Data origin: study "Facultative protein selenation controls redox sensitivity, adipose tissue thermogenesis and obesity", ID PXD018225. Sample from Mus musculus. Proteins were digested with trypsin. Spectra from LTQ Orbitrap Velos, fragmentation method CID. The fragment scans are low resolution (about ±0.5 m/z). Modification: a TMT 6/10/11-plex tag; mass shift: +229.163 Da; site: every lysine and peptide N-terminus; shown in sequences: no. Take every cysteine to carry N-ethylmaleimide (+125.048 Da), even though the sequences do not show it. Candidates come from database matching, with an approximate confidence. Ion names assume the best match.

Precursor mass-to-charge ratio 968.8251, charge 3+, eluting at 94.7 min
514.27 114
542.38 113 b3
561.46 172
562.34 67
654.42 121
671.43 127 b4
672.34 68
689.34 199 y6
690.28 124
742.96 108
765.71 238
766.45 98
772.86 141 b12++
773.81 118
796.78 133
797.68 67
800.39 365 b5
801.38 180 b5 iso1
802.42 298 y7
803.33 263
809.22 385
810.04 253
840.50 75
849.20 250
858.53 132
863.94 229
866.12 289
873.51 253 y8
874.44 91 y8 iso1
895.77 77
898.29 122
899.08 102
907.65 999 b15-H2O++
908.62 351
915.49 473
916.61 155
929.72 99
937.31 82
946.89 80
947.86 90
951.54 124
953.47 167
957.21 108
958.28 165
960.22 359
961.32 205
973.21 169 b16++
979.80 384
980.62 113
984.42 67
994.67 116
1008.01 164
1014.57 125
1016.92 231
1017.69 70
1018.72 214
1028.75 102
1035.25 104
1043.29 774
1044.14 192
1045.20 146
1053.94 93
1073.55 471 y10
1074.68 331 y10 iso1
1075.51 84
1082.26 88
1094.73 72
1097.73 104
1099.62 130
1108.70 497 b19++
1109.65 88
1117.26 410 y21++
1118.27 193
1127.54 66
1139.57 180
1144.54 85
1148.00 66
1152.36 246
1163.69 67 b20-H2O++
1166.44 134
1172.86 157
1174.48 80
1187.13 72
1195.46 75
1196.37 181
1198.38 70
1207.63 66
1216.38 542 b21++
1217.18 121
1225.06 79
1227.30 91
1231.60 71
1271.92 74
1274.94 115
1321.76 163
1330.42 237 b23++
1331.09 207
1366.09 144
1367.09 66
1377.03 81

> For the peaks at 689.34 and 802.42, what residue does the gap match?
The match is leucine or isoleucine (L/I): gap 113.08, residue mass 113.08.

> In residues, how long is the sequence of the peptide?
Number of residues: 25.

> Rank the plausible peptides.
1) QLAEEPMDTDQGSTVLSAIQSEVAR	firm

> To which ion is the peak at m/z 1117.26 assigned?
m/z 1117.26: y21++, the last 21 residues (EPMDTDQGSTVLSAIQSEVAR), charge 2+.

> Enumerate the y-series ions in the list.
y6, y7, y8, y10 and y21.